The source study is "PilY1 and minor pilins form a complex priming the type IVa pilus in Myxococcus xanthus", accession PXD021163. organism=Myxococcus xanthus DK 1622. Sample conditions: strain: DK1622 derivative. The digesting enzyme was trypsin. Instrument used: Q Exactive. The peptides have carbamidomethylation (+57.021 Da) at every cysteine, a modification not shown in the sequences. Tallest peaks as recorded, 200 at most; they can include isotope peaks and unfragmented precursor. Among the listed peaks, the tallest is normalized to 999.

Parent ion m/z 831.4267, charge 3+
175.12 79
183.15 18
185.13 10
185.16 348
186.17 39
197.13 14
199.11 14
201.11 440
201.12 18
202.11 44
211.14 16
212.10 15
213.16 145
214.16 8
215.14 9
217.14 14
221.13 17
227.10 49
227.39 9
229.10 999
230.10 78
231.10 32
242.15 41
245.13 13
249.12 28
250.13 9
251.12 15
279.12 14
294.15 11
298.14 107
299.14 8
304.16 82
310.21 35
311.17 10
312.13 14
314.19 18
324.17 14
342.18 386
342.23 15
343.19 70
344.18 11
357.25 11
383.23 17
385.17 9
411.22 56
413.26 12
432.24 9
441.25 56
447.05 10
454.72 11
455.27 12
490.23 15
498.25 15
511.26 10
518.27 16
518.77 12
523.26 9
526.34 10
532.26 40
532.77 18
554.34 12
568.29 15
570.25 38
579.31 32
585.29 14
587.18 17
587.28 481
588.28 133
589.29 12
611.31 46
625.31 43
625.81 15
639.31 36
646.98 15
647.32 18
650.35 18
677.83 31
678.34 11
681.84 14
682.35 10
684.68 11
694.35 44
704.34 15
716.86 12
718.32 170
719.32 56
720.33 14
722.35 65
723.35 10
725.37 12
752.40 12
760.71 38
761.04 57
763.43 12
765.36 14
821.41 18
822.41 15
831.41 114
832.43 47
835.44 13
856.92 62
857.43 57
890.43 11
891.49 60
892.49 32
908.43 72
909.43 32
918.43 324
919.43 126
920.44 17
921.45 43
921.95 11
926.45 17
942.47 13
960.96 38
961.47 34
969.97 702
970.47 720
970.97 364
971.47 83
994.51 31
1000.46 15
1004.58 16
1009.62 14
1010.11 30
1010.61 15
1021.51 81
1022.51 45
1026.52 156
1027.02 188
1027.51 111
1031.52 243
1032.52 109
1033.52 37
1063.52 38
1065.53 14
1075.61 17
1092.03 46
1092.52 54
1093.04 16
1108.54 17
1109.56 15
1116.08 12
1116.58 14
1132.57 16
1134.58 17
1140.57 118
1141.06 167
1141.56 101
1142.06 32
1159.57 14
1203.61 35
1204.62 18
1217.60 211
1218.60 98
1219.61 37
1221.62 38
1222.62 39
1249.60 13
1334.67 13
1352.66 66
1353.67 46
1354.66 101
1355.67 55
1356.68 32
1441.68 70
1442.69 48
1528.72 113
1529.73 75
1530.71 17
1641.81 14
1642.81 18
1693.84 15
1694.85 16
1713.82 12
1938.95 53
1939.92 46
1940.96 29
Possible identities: {"VLPMLPEALSSHWLSLMPGEER": "high, 99%"}
Mods: none
Elemental formula: C112H178N28O32S2
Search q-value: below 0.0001
Species: Myxococcus xanthus
Neutral mass: 2491.258 Da
Annotated peaks: {"175.12": "y1", "183.15": "LP-28 internal", "185.13": "AL internal", "185.16": "a2", "186.17": "a2 iso1", "199.11": "PE-28 internal", "201.11": "PM-28 internal", "201.12": "LS internal", "202.11": "PM-28 internal iso1", "211.14": "LP internal", "213.16": "b2", "214.16": "b2 iso1", "217.14": "ML-28 internal", "227.10": "PE internal", "229.10": "PM internal", "230.10": "PM internal iso1", "245.13": "ML internal", "294.15": "y5^2", "298.14": "PEA internal", "299.14": "PEA internal iso1", "304.16": "y2", "310.21": "b3", "312.13": "SSH internal", "342.18": "LPM internal", "343.19": "LPM internal iso1", "411.22": "LPEA internal", "413.26": "a4", "441.25": "b4", "455.27": "LPML internal", "490.23": "y4", "498.25": "PEALS internal", "526.34": "a5", "554.34": "b5", "570.25": "y5-17", "585.29": "PEALSS internal", "587.28": "y5", "588.28": "y5 iso1", "589.29": "y5 iso2", "639.31": "PMLPEA internal", "677.83": "y11^2", "678.34": "y11^2 iso1", "718.32": "y6", "719.32": "y6 iso1", "720.33": "y6 iso2", "760.71": "y20^3", "821.41": "y14^2", "856.92": "y15^2", "918.43": "y8", "919.43": "y8 iso1", "920.44": "y8 iso2", "921.45": "y16^2", "921.95": "y16^2 iso1", "960.96": "y17-18^2", "961.47": "y17-18^2 iso1", "969.97": "y17^2", "970.47": "y17^2 iso1", "970.97": "y17^2 iso2", "971.47": "y17^2 iso3", "1026.52": "y18^2", "1027.02": "y18^2 iso1", "1027.51": "y18^2 iso2", "1031.52": "y9", "1032.52": "y9 iso1", "1092.03": "y19^2", "1092.52": "y19^2 iso1", "1140.57": "y20^2", "1141.06": "y20^2 iso1", "1141.56": "y20^2 iso2", "1142.06": "y20^2 iso3", "1159.57": "b21^2", "1217.60": "y10", "1218.60": "y10 iso1", "1219.61": "y10 iso2", "1354.66": "y11", "1355.67": "y11 iso1", "1356.68": "y11 iso2", "1441.68": "y12", "1442.69": "y12 iso1", "1528.72": "y13", "1529.73": "y13 iso1", "1641.81": "y14", "1642.81": "y14 iso1", "1938.95": "y17"}